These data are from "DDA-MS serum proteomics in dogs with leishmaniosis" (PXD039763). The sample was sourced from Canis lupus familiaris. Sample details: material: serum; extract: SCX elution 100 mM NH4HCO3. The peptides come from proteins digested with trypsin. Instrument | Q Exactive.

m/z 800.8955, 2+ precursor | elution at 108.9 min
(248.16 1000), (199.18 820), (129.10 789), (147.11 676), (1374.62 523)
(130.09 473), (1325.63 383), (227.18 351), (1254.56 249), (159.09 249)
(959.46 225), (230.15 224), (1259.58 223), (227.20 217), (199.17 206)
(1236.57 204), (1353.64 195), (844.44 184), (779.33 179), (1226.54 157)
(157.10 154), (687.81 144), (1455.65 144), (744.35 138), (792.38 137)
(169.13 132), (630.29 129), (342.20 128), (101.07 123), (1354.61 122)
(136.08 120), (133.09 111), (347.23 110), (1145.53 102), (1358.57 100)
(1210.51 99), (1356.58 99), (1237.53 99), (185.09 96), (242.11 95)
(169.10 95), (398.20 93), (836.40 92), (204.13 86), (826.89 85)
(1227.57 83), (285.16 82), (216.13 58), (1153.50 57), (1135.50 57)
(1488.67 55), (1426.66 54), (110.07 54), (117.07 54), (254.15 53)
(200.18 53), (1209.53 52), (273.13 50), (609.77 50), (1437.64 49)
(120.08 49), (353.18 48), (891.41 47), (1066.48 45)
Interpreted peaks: 129.10 = y1-18, 130.09 = y1-17, 147.11 = y1, 159.09 = Imm-W, 199.18 = a2, 227.18 = b2, 230.15 = y2-18, 248.16 = y2, 342.20 = b3, 347.23 = y3, 630.29 = y11^2, 687.81 = y12^2, 744.35 = y13^2, 779.33 = b6, 792.38 = parent-17^2, 959.46 = y9, 1066.48 = b9, 1135.50 = b10-18, 1145.53 = y10, 1153.50 = b10, 1236.57 = b11-18, 1237.53 = b11-17, 1254.56 = b11, 1259.58 = y11, 1325.63 = a12, 1353.64 = b12, 1356.58 = y12-18, 1374.62 = y12, 1437.64 = b13-17
Peptide matches:
#1 LLDNWDSLSSTVTK and a sodium ion in place of a proton (+21.982 Da), position not fixed by the fragments, 0.90
Source protein: Apolipoprotein A-I (APOA1, P02648); Organism: Canis lupus; Measured neutral mass: 1599.776 Da